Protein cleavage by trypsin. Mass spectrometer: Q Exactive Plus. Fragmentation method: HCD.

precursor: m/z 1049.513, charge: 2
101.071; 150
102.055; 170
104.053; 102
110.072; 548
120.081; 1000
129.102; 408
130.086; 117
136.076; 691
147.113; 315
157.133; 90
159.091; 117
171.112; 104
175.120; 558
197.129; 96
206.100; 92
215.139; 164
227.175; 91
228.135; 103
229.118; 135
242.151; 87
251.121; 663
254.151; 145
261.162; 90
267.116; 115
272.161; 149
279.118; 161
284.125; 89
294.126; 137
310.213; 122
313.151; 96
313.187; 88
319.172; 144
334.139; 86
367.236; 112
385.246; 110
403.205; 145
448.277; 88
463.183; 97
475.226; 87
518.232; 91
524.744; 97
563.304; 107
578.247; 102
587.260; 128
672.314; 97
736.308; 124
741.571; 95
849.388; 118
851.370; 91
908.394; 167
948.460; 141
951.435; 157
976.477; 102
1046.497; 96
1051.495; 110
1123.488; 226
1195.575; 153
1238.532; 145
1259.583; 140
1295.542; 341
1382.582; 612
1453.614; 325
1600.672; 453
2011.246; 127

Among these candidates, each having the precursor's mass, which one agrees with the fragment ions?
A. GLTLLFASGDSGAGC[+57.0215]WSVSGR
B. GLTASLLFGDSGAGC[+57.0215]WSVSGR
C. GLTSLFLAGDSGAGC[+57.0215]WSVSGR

Answer: A, GLTLLFASGDSGAGC[+57.0215]WSVSGR. How many b and y ions match? 13 for A, 9 for B and 9 for C.

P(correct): 0.90
Annotated peaks:
- 175.12: y1
- 319.17: y3
- 851.37: y7
- 908.39: y8
- 1123.49: y11
- 1238.53: y12
- 1295.54: y13
- 1382.58: y14
- 1453.61: y15
- 1600.67: y16
- 171.11: b2
- 272.16: b3
- 385.25: b4
- 254.15: b3-H2O
- 367.24: b4-H2O
- 120.08: immonium F
- 159.09: immonium W